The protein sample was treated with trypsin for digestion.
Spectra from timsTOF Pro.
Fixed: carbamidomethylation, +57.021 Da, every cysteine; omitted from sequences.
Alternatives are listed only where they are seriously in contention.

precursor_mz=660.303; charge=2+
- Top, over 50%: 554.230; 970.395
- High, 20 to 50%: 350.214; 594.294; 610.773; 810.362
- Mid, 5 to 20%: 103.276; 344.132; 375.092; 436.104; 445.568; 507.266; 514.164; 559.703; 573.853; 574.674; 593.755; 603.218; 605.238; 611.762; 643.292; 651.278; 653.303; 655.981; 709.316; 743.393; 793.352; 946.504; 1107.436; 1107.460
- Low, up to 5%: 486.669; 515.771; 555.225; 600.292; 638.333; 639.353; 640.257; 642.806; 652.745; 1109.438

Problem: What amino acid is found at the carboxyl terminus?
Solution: Residue: arginine (R).

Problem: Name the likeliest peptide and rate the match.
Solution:
1. VLHCTDSGFGAR (99%)

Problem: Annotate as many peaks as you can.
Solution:
350.214  b3
507.266  y5
514.164  int. HCTD
554.230  y10^2
594.294  y6
610.773  y11^2
709.316  y7
793.352  y8-NH3
810.362  y8
970.395  y9
1107.460  y10